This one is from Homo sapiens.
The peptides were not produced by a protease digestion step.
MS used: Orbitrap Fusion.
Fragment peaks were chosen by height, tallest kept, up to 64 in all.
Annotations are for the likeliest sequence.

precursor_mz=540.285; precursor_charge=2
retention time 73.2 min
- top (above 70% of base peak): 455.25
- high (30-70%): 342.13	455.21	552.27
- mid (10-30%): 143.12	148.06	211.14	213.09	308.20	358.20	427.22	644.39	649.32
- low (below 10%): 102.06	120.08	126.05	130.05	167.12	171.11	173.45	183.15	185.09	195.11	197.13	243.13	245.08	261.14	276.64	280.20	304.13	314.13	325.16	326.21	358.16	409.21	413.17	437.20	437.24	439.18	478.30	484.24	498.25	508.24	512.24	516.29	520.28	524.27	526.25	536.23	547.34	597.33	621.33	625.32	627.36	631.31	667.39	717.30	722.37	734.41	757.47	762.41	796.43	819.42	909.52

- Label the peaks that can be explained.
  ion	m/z
y1 +E	148.06
y2 +L	261.14
y3 +P	358.20
y4 +P	455.25
b2 +AV	171.11
b5 +PDE	512.24
b6 +I	625.32
b7 +P	722.37
b8 +P	819.42
y1-H2O	130.05
y2-H2O	243.13
y4-H2O	437.24
a2	143.12
a5	484.24
a6	597.33
internal-IPP	308.20
internal-PDE	342.13
internal-DEI	358.16
internal-PDEI	455.21
internal-PDEIP	552.27
internal-PDEIPP	649.32
imm. E	102.06

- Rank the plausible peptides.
  AVPDEIPPLE, 99%